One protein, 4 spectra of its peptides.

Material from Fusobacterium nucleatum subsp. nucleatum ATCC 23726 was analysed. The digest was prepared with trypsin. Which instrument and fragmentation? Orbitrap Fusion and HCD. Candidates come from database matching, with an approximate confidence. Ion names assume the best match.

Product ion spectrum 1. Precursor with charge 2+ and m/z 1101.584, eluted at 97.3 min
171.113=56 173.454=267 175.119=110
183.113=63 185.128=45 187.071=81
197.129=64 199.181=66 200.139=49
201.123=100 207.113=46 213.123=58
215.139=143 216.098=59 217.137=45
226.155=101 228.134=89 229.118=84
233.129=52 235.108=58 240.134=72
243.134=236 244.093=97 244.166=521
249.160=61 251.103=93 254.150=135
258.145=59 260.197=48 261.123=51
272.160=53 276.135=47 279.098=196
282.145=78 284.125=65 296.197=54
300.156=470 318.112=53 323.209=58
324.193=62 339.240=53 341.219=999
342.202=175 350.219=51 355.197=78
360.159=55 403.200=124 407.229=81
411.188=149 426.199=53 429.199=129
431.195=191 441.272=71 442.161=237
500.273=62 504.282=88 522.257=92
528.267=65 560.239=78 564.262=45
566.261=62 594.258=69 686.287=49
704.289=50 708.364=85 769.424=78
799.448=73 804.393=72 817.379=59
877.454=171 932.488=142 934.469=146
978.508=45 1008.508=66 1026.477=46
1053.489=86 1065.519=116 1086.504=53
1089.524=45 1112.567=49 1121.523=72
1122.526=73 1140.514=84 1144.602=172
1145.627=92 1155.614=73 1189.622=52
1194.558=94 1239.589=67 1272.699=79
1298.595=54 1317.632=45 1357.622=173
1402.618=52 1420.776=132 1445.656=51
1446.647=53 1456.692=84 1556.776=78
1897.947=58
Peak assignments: 185.128 [b2], 226.155 [y2-H2O], 240.134 [internal SGI-H2O], 244.166 [y2], 258.145 [internal SGI], 272.160 [a3], 282.145 [b3-H2O], 284.125 [internal PEG], 300.156 [b3], 318.112 [internal ADM], 323.209 [y3-H2O], 324.193 [y3-NH3], 339.240 [internal IKP], 341.219 [y3], 360.159 [internal DMI], 403.200 [a4], 431.195 [b4], 504.282 [y4], 594.258 [internal PEGFY], 817.379 [b8], 934.469 [y8], 1144.602 [y10], 1155.614 [b11], 1272.699 [y11]
Candidate: IADMIESGIKPIPEGFYPPK [99%]

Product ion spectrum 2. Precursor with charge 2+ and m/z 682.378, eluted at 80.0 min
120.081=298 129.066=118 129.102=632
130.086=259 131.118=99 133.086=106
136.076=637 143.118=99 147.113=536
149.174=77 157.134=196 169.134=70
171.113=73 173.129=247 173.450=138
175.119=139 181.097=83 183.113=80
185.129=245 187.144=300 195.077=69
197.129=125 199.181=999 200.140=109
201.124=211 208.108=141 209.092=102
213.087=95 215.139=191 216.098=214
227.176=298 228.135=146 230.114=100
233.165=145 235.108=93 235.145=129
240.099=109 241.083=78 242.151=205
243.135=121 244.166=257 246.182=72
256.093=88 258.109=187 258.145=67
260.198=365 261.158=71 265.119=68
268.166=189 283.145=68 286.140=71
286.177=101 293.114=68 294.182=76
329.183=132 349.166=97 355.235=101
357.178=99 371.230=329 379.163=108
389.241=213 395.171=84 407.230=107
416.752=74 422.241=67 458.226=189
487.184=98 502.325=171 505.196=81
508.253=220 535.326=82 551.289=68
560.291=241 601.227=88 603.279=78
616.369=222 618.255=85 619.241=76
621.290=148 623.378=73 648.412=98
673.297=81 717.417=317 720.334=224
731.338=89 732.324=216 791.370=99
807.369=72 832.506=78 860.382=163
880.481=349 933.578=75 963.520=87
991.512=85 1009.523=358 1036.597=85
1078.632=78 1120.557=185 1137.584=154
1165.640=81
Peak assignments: 129.102 [y1-H2O], 130.086 [y1-NH3], 136.076 [imm Y], 147.113 [y1], 199.181 [a2], 227.176 [b2], 260.198 [y2], 329.183 [internal TNI], 355.235 [b3], 357.178 [internal NIE], 371.230 [y3-H2O], 379.163 [internal YTN], 389.241 [y3], 458.226 [internal TNIE], 502.325 [y4], 560.291 [y9-H2O²⁺], 616.369 [y5], 717.417 [y6], 880.481 [y7], 991.512 [y8-H2O], 1009.523 [y8], 1120.557 [y9-NH3], 1137.584 [y9]
Candidate: LLQEYTNIEIK [99%]

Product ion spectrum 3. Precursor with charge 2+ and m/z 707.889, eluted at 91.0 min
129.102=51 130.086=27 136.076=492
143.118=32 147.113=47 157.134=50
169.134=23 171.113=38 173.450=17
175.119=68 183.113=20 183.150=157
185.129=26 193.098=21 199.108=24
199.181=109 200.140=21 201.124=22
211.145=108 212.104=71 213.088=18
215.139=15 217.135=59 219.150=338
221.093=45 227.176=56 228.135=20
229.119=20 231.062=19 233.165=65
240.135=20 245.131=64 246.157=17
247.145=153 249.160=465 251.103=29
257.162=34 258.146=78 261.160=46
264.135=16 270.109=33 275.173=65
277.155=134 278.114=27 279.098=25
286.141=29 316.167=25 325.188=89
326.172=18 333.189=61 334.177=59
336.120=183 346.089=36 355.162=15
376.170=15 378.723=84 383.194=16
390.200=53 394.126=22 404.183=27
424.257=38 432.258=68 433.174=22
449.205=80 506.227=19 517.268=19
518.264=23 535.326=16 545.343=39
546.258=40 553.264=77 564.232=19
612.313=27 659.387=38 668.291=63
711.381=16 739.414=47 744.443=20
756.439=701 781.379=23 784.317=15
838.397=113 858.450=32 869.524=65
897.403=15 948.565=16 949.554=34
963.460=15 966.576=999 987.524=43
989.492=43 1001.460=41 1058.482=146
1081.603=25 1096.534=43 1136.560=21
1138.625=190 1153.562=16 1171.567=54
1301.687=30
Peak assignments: 136.076 [imm Y], 175.119 [y1], 183.150 [internal PL-CO], 193.098 [internal YG-CO], 200.140 [internal NI-CO], 211.145 [internal PL], 212.104 [internal PN], 213.088 [internal DP], 221.093 [internal YG], 228.135 [internal NI], 240.135 [internal VSA-H2O], 246.157 [y2], 249.160 [a2], 258.146 [internal VSA], 270.109 [internal GDP], 277.155 [b2], 316.167 [b3-H2O], 325.188 [internal LPN], 326.172 [internal DPL], 333.189 [y3], 334.177 [b3], 336.120 [internal YGD], 378.723 [y7²⁺], 383.194 [internal GDPL], 424.257 [internal PNIV], 432.258 [y4], 433.174 [internal YGDP], 449.205 [b4], 518.264 [a5], 535.326 [internal PLPNI], 545.343 [y5], 546.258 [b5], 659.387 [y6], 739.414 [y7-NH3], 756.439 [y7], 869.524 [y8], 948.565 [y9-H2O], 949.554 [y9-NH3], 966.576 [y9], 1081.603 [y10], 1138.625 [y11], 1301.687 [y12]
Candidate: IYGDPLPNIVSAR [99%]

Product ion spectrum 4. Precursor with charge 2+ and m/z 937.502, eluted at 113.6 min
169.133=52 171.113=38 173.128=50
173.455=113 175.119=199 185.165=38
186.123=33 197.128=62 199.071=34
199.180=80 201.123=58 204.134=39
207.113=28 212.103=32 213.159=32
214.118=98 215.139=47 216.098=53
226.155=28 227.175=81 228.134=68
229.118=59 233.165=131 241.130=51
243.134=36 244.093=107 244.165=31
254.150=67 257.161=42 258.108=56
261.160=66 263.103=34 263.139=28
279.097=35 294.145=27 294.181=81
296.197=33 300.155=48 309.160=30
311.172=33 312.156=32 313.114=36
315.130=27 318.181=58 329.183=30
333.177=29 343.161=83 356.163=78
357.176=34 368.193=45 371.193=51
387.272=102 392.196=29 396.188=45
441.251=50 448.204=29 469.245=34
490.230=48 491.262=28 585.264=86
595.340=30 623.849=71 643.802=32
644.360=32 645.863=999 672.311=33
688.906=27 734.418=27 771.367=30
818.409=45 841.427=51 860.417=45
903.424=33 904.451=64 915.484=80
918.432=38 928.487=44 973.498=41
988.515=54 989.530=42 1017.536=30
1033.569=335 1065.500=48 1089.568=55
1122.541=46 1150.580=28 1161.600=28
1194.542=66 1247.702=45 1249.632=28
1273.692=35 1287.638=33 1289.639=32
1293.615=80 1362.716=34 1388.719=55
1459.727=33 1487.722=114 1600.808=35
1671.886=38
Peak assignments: 175.119 [y1], 257.161 [y2-NH3], 300.155 [internal PTT], 356.163 [b3], 387.272 [y3], 441.251 [a4], 469.245 [b4], 595.340 [y10²⁺], 645.863 [y11²⁺], 734.418 [y6], 841.427 [b7], 928.487 [precursor-H2O²⁺], 1033.569 [y9], 1273.692 [y11-NH3], 1287.638 [b11], 1388.719 [y12-NH3], 1459.727 [a13], 1487.722 [b13], 1600.808 [b14]
Candidate: [Gln->pyro-Glu]-QMLIDTRPTTFAELVR [90%]

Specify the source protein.
DNA polymerase III PolC-type (polC, D5RFY0).

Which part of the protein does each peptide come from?
IADMIESGIKPIPEGFYPPK (813-832), IYGDPLPNIVSAR (851-863), LLQEYTNIEIK (1117-1127), QMLIDTRPTTFAELVR (1172-1187).

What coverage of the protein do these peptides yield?
Of 1454 residues, they cover 60 (4%).